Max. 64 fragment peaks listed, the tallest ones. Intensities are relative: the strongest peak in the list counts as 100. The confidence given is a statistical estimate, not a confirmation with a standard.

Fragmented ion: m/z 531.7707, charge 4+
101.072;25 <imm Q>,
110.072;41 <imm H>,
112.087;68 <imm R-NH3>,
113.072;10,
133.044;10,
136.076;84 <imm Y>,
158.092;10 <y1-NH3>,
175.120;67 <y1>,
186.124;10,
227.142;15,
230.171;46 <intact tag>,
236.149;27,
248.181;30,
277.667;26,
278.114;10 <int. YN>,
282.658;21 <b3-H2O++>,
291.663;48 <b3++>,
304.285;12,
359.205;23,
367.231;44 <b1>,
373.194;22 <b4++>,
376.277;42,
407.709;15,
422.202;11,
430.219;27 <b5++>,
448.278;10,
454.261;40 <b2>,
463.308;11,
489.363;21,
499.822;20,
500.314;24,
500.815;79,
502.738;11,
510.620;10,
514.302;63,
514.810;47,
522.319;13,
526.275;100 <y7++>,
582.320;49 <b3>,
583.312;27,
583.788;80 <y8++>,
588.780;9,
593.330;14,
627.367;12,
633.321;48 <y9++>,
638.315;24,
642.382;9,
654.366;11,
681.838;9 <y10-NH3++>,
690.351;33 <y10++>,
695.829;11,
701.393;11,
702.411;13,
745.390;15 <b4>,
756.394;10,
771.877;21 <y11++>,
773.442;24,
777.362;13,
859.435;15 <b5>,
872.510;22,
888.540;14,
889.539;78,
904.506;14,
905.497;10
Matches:
  [TMT6plex]-HSQYNVDGSMEK[TMT6plex]DR, 99%
Modifications: a TMT 6/10/11-plex tag on the N-terminus and a TMT 6/10/11-plex tag on K12
Monoisotopic mass: 2123.0471 Da
Precursor mass error: +3.1 ppm
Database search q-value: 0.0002
Protein: Serine/threonine-protein phosphatase PGAM5, mitochondrial (Pgam5, Q562B5)
Residues: 104-117
Species: Rattus norvegicus
Neutral mass: 2123.054 Da
Residues the ladder does not order: G8-D13

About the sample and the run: Material from Rattus norvegicus was analysed. Experimental condition: material: adenohypophysis; multiplexed conditions: negative control and GnRH (gonadorelin) treated. Proteins were cut into peptides with trypsin. Mass spectrometer: Q Exactive HF. Fragmentation method: HCD.